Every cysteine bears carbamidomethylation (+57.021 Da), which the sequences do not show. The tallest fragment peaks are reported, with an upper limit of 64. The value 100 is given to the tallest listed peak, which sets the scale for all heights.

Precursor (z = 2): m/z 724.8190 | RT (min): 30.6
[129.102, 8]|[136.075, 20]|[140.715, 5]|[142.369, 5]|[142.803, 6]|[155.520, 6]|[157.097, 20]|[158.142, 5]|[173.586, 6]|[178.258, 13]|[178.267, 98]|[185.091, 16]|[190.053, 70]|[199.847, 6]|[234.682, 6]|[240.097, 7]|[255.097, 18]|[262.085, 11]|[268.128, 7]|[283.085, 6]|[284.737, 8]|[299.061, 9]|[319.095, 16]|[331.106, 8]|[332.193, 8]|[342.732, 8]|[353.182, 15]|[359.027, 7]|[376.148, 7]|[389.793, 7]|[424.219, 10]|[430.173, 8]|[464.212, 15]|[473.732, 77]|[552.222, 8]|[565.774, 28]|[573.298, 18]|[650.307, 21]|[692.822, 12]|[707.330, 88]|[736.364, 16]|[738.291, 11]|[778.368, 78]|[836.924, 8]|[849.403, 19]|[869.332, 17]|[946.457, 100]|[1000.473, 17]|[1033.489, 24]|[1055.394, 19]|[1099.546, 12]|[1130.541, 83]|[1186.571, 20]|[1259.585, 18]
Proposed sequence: (+42.01)-M(+15.99)EPSPAAGGSETTR
ID confidence: confident
Modified residues: acetylation on the N-terminus and oxidation on M1; Monoisotopic mass: 1447.6249 Da; Precursor mass error: -1.0 ppm; Matched intensity: 61%; Backbone bonds with an ion: 8 of 13; Protein match: Probable proton-coupled zinc antiporter SLC30A3 (SLC30A3, A0A2I3N9Q5); Position in protein: 1-14; Neutral mass: 1447.623 Da; Order taken from the database: G9-R14
What each peak is:
946.457: y10
707.330: y7
1130.541: y12
778.368: y8
473.732: y10++
190.053: b1
565.774: y12++
1033.489: y11
650.307: y6
157.097: int PS-CO
849.403: y9
1259.585: y13
255.097: b2-CH4SO
319.095: b2
185.091: int PS
353.182: int PSPA
692.822: p-CH4SO++
424.219: int PSPAA

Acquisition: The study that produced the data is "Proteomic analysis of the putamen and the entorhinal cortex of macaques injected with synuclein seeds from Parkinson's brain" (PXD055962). The digestion used trypsin. Instrument and fragmentation method: Orbitrap Fusion Lumos, HCD.